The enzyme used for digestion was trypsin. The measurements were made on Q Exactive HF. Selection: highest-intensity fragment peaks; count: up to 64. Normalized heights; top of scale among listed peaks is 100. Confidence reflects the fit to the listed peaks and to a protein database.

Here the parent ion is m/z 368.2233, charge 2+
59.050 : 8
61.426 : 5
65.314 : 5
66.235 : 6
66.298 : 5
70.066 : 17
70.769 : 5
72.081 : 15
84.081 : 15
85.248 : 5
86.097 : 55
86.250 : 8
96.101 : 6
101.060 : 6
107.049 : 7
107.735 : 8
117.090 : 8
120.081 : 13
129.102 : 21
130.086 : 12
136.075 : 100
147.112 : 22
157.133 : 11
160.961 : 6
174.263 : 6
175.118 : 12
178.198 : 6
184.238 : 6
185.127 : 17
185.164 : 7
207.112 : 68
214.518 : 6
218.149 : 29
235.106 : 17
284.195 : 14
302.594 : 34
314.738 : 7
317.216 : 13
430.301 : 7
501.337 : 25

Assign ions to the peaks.
147.112 y(1) +K | 218.149 y(2) +A | 317.216 y(3) +V | 430.301 y(4) +L | 501.337 y(5) +A | 235.106 b(2) +AY | 129.102 y(1)-H2O | 130.086 y(1)-NH3 | 207.112 a(2) | 157.133 int AL-CO | 185.127 int AL | 284.195 int ALV | 72.081 Imm-V | 84.081 Imm-K-NH3 | 86.097 Imm-L/I | 136.075 Imm-Y

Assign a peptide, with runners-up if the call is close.
AYALVAK
Estimated probability: 99%
Not ruled out: -

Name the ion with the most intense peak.
The peak at m/z 136.075 is assigned to Imm-Y, which represents the immonium ion of tyrosine.